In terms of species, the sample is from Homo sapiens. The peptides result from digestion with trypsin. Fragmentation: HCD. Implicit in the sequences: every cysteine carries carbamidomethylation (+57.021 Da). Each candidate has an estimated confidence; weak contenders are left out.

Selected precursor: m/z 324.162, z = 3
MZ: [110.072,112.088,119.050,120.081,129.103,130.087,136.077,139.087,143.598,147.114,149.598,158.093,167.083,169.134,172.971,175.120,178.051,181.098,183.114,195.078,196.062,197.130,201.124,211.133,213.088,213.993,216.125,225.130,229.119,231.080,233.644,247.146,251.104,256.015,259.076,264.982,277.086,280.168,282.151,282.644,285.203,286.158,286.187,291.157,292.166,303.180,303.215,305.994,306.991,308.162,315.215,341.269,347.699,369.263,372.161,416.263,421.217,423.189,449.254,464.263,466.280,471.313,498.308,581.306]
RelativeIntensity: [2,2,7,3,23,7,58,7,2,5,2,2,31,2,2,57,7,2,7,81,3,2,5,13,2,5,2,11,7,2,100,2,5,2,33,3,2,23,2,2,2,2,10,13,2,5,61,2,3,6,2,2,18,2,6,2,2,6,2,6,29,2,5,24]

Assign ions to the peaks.
112.088 immonium R-NH3 | 136.077 immonium Y | 143.598 y2-NH3++ | 158.093 y1-NH3 | 175.120 y1 | 201.124 internal-LD-CO | 213.088 b2-CH4SO | 225.130 y3-NH3++ | 229.119 internal-LD | 233.644 y3++ | 259.076 b2-H2O | 277.086 b2 | 282.151 y4-H2O++ | 282.644 y4-NH3++ | 285.203 y2-H2O | 286.187 y2-NH3 | 291.157 y4++ | 292.166 internal-YK | 303.215 y2 | 347.699 y5++ | 372.161 b3-H2O | 421.217 y6++ | 449.254 y3-NH3 | 466.280 y3 | 581.306 y4

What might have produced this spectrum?
EM(+15.99)LDYKR
Reliability: 0.99
Lower-ranked matches: none

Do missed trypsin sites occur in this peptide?
1 left uncut: after K6.